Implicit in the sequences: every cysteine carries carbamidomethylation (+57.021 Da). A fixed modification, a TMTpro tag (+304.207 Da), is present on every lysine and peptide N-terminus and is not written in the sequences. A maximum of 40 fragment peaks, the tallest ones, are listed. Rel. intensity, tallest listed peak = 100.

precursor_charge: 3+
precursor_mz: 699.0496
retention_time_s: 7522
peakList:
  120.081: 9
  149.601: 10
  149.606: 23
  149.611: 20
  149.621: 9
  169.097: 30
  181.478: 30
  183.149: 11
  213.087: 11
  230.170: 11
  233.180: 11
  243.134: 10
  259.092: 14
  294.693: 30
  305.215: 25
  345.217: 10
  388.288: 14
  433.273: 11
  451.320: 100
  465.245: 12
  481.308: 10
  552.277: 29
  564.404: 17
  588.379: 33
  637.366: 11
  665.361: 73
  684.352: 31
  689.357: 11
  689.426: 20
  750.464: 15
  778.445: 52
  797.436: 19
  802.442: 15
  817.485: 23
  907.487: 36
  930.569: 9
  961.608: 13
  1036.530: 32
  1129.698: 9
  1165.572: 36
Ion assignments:
  451.32 y1
  588.38 y2
  294.69 y2 2+
  689.43 y3
  345.22 y3 2+
  817.49 y5
  930.57 y6
  465.25 b1
  552.28 b2
  665.36 b3
  778.45 b4
  907.49 b5
  1036.53 b6
  1165.57 b7
  637.37 a3
  243.13 int. LE
  259.09 int. EE
  305.22 whole tag
Sequences that fit:
- CSLLEEELGATHK 99%
Chemical formula: C78[13C]14H153N19[15N]4O29S
Calculated mass: 2094.1276 Da
Precursor mass error: -0.3 ppm
Matched intensity: 62%
Precursor neutral mass: 2094.127 Da

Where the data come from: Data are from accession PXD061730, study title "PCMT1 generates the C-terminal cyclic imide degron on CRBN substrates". The study covers Homo sapiens and Mus musculus. Sample details: run type: fraction series; material: hippocampus; tmt channels: wild type and Crbn knockout mice (4 each); fraction: 4. Cleaved with trypsin. MS2 spectra: HCD, acquired on Orbitrap Eclipse.